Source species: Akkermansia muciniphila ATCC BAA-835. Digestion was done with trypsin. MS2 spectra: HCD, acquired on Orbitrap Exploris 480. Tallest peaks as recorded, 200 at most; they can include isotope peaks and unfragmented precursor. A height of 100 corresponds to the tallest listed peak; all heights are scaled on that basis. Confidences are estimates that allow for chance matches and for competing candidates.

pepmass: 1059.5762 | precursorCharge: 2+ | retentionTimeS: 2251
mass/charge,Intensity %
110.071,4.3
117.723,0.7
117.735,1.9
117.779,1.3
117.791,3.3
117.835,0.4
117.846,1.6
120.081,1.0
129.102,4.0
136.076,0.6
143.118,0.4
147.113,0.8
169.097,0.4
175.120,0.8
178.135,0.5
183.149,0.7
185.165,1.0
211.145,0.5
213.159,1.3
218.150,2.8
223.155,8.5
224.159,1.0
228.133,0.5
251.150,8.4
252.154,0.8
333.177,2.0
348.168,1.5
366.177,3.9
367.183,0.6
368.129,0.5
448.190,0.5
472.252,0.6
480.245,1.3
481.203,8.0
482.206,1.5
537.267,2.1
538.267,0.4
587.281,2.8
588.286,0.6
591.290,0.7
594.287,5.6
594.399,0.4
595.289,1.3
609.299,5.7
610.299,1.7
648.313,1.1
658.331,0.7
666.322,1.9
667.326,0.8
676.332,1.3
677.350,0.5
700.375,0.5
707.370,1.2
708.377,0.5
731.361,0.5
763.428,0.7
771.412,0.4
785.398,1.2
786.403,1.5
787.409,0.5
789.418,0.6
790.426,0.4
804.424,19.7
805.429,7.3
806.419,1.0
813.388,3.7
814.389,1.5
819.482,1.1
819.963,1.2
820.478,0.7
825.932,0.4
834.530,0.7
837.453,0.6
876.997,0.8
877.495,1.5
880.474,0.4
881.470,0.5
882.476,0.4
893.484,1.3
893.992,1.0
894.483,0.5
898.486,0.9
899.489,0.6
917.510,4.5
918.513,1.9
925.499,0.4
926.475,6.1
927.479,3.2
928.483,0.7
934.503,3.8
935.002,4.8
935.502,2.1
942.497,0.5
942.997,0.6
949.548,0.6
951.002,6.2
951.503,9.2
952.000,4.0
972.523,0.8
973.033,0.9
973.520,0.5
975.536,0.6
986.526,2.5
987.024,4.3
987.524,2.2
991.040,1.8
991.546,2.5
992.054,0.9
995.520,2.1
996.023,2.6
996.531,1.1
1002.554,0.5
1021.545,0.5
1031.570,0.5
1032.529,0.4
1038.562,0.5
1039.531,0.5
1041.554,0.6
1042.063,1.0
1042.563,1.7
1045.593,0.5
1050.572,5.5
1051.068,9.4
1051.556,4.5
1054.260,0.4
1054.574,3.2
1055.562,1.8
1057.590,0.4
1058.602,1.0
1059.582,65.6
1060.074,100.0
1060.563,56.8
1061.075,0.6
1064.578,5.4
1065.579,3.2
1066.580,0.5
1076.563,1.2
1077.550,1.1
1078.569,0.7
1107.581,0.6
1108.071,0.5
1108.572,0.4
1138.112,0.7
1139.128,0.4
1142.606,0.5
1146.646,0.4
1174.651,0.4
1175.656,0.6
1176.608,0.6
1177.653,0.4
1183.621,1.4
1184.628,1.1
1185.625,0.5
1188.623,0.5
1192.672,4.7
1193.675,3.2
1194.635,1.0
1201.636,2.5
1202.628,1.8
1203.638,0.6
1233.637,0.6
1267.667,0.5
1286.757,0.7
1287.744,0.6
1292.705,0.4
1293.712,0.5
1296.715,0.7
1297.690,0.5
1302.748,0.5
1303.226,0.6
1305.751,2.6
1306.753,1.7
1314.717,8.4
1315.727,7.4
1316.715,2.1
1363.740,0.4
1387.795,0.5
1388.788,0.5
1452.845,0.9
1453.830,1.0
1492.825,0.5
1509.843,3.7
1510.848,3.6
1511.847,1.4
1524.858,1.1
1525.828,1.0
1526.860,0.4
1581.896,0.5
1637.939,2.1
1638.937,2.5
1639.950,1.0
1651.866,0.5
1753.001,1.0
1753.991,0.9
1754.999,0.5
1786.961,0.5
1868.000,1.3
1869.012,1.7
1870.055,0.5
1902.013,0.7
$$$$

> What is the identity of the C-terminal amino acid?
That is lysine (K).

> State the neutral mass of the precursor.
The m/z less the proton mass (1.00728), all multiplied by 2, is 2117.138 Da.

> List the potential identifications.
  HIDDKGFIKFLPLGGFDAK - 99%

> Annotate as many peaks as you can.
y1 = 147.113, y2 = 218.150, y3 = 333.177, y4 = 480.245, y5 = 537.267, y6 = 594.287, y7 = 707.370, y8 = 804.424, y9 = 917.510, y10 = 1064.578, y11 = 1192.672, y12 = 1305.751, y14 = 1509.843, y15 = 1637.939, y15^2 = 819.482, y16^2 = 876.997, y17 = 1868.000, y17^2 = 934.503, y18^2 = 991.040, b2 = 251.150, b3 = 366.177, b4 = 481.203, b5 = 609.299, b6 = 666.322, b7 = 813.388, b8 = 926.475, b9 = 1054.574, b10 = 1201.636, b11 = 1314.717, b13 = 1524.858, b14 = 1581.896, b15^2 = 819.963, b16^2 = 893.484, b17^2 = 951.002, b18^2 = 986.526, y1-18 = 129.102, y11-18 = 1174.651, y11-17 = 1175.656, y12-18 = 1287.744, y14-17 = 1492.825, y17-18^2 = 925.499, b3-18 = 348.168, b5-18 = 591.290, b6-18 = 648.313, b10-18 = 1183.621, b11-18 = 1296.715, b11-17 = 1297.690, b17-17^2 = 942.497, a2 = 223.155, a7 = 785.398, prec-18^2 = 1050.572, prec-17^2 = 1051.068, int(LP-28) = 183.149, int(LP) = 211.145, int(LGG) = 228.133, int(PLGGF) = 472.252, int(PLGGFD) = 587.281, imm. H = 110.071, imm. F = 120.081, a2+i = 224.159, b2+i = 252.154, b3+i = 367.183, b4+i = 482.206, y5+i = 538.267, int(PLGGFD)+i = 588.286, y6+i = 595.289, b5+i = 610.299, b6+i = 667.326, y7+i = 708.377, y8+i = 805.429, b7+i = 814.389, y16^2+i = 877.495, b16^2+i = 893.992, y9+i = 918.513, b8+i = 927.479, b8+2i = 928.483, y17^2+i = 935.002, y17^2+2i = 935.502, b17-17^2+i = 942.997, b17^2+i = 951.503, b17^2+2i = 952.000, b18^2+i = 987.024, b18^2+2i = 987.524, y18^2+i = 991.546, y18^2+2i = 992.054, y10+i = 1065.579, y10+2i = 1066.580, b10-18+i = 1184.628, b10-18+2i = 1185.625, y11+i = 1193.675, y12+i = 1306.753, b11+i = 1315.727, y14+i = 1510.848, y14+2i = 1511.847, y15+i = 1638.937, y15+2i = 1639.950, y17+i = 1869.012